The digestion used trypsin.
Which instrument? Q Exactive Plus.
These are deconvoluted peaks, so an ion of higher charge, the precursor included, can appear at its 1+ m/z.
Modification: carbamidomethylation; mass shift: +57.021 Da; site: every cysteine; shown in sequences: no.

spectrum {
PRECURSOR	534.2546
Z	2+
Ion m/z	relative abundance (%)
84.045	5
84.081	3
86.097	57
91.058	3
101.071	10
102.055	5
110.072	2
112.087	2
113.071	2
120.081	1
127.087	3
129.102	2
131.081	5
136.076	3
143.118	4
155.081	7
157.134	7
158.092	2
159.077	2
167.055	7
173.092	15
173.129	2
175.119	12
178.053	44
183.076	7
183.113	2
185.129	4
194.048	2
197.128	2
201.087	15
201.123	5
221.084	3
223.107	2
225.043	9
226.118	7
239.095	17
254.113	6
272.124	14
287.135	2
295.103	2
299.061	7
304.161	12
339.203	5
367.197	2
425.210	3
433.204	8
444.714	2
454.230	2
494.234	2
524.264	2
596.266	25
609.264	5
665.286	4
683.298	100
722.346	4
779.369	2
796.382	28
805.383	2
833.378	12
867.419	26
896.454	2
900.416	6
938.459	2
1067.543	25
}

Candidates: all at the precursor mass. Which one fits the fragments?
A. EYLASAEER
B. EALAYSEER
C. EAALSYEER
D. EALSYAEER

C

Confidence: 0.99
Annotation: 84.05 [Imm-E-H2O], 86.10 [Imm-L/I], 102.06 [a1], 112.09 [Imm-R-NH3], 136.08 [Imm-Y], 157.13 [int AL-CO], 158.09 [y1-NH3], 173.09 [a2], 173.13 [int LS-CO], 175.12 [y1], 183.08 [b2-H2O], 183.11 [int LS-H2O], 185.13 [int AL], 201.09 [b2], 201.12 [int LS], 254.11 [b3-H2O], 272.12 [b3], 287.14 [y2-NH3], 304.16 [y2], 367.20 [b4-H2O], 425.21 [y7-H2O++], 433.20 [y3], 454.23 [b5-H2O], 596.27 [y4], 665.29 [y5-H2O], 683.30 [y5], 796.38 [y6], 867.42 [y7], 938.46 [y8]